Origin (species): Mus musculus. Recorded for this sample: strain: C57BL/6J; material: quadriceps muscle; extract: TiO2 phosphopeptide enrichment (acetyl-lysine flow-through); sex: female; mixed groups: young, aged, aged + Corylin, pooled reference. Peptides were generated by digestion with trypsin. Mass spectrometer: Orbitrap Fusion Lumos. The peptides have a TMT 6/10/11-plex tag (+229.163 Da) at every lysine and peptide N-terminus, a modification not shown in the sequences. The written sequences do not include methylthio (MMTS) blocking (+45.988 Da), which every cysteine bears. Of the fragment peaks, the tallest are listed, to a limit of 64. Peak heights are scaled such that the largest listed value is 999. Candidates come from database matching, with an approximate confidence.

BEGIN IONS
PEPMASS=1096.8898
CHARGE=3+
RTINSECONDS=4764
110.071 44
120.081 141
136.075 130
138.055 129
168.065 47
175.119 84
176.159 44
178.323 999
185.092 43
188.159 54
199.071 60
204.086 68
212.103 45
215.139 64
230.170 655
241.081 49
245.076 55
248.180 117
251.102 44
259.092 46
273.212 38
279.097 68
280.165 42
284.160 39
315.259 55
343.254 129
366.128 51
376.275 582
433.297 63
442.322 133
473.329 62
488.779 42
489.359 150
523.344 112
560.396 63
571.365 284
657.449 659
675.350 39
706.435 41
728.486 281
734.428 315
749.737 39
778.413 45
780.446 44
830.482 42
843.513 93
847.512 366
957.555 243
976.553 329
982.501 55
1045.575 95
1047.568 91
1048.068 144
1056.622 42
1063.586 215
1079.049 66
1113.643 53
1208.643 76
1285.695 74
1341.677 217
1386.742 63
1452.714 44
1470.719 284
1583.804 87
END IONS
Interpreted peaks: {"y1 +K": 376.275, "y2 +L": 489.359, "y3 +A": 560.396, "y4 +P": 657.449, "y5 +A": 728.486, "y6 +D": 843.513, "y7 +N": 957.555, "y8 +V": 1056.622, "y9 +G": 1113.643, "y11 +GD": 1285.695, "y12 +T": 1386.742, "b1 +I": 343.254, "b2 +V": 442.322, "b3 +E": 571.365, "b4 +Y": 734.428, "b5 +L": 847.512, "b6 +Q(+0.98)": 976.553, "b7 +S": 1063.586, "b9 +YD": 1341.677, "b10 +E": 1470.719, "b11 +I": 1583.804, "b7-H2O": 1045.575, "b8-H2O": 1208.643, "b10-H2O": 1452.714, "a1": 315.259, "a4": 706.435, "internal IT": 215.139, "internal DE": 245.076, "internal SY": 251.102, "internal YD": 279.097, "internal SYD": 366.128, "imm. Y": 136.075, "cleaved tag": 230.170}
Interpretation: IVEYLQ(+0.98)SYDEITAM(+15.99)TGDGVNDAPALK, confident, 99%
PTMs: deamidation on Q6 and oxidation on M14
Theoretical neutral mass: 3287.6525 Da
Bond coverage: 21 of 25
Taxon: Mus musculus
Residues the ladder does not order: Y8-D9, T12-M14, G16-D17